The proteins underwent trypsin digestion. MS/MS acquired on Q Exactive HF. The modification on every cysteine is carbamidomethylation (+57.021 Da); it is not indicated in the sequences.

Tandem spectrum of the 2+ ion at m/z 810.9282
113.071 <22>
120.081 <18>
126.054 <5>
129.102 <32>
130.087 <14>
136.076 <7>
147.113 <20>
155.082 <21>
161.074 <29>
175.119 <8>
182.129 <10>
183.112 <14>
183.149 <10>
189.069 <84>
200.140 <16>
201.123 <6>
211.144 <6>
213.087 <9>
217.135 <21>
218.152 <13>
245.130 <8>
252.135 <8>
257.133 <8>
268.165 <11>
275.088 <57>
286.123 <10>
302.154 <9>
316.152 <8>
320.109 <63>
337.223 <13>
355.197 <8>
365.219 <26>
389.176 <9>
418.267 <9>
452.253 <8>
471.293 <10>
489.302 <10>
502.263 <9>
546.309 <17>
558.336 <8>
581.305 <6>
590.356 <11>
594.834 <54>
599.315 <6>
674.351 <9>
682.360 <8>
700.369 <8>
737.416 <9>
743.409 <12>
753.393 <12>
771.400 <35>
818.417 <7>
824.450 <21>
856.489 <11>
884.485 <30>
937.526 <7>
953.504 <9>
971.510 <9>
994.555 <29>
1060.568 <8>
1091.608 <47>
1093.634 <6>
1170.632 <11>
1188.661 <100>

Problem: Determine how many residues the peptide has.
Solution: The peptide has 16 residues.

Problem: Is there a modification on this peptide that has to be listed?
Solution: No reportable modification.

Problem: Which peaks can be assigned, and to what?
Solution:
- 147.113: y1 +K
- 218.152: y2 +A
- 418.267: y4 +IS
- 489.302: y5 +A
- 590.356: y6 +T
- 737.416: y7 +F
- 824.450: y8 +S
- 937.526: y9 +L
- 994.555: y10 +G
- 1091.608: y11 +P
- 546.309: y11^2
- 1188.661: y12 +P
- 594.834: y12^2
- 189.069: b2 +GM
- 320.109: b3 +M
- 129.102: y1-H2O
- 130.087: y1-NH3
- 200.140: y2-H2O
- 201.123: y2-NH3
- 471.293: y5-H2O
- 161.074: a2
- 155.082: int(PG)
- 183.149: int(LP-CO)
- 211.144: int(LP)
- 217.135: int(ML-CO)
- 245.130: int(ML)
- 252.135: int(PPG)
- 268.165: int(PGL)
- 355.197: int(PGLS)
- 365.219: int(LPPG)
- 452.253: int(PPGLS)
- 502.263: int(PGLSF)
- 599.315: int(PPGLSF)
- 120.081: F immonium

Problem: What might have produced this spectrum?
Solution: GMMLPPGLSFTAISAK
Conf.: 0.99

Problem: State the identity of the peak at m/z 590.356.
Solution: The ion y6 accounts for m/z 590.356: the last 6 residues (TAISAK), charge 1+.